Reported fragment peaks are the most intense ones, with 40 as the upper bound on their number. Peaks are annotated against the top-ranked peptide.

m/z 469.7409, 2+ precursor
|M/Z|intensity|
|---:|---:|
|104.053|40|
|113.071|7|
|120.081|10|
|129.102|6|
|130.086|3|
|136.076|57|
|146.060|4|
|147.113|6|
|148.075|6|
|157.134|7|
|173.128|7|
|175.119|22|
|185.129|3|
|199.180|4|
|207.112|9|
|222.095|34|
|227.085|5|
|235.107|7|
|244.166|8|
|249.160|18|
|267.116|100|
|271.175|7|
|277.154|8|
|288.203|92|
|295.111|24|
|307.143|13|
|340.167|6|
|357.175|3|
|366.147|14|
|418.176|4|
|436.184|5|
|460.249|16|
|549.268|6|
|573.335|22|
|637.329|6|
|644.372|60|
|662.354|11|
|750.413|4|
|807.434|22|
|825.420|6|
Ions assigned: y1 +R at 175.119 | y2 +I at 288.203 | y4 +GD at 460.249 | y5 +I at 573.335 | y6 +A at 644.372 | y7 +Y at 807.434 | b2 +MY at 295.111 | b3 +A at 366.147 | y2-NH3 at 271.175 | a2 at 267.116 | internal-AI-CO at 157.134 | internal-AI at 185.129 | internal-YA-CO at 207.112 | internal-YA at 235.107 | internal-AIGD at 357.175 | imm. M at 104.053 | imm. Y at 136.076
Best candidate: MYAIGDIR, probability 99%
PTMs: none | Error: -2.0 ppm | Explained intensity: 73% | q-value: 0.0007

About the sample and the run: The protease here was trypsin. Acquisition: HCD on Q Exactive HF.